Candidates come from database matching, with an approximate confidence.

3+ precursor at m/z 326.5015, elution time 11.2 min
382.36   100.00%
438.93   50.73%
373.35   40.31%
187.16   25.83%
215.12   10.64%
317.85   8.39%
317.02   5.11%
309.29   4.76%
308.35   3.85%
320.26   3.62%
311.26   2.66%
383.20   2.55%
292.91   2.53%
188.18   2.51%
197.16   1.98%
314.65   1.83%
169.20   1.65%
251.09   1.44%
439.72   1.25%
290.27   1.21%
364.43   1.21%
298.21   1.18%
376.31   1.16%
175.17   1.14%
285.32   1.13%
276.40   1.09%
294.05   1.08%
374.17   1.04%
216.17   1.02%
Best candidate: TLESEKDR (98%)
Modifications: none
Chemical formula: C39H68N12O17
Mass error: +0.1 ppm
Intensity explained: 83%
Backbone bonds with an ion: 3 of 7
Precursor neutral mass: 976.483 Da
Order not fixed by the main ion series: S4-R8
Matched peaks:
  187.16 a(2)
  215.12 b(2)
  317.85 y(5)++
  373.35 y(6)-H2O++
  382.36 y(6)++
  438.93 y(7)++

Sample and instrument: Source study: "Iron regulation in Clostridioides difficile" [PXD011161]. Biological source: Clostridioides difficile 050-P50-2011. Sample conditions: material: cells (cytoplasmic proteome); genotype: wild type; treatment: high iron; dose: 15 µM iron; time: exponential growth phase; medium: Clostridium difficile minimal medium (CDMM). Digested with trypsin. Instrument: LTQ Orbitrap Elite (fragmentation by CID). Fragment m/z values are accurate only to about 0.5.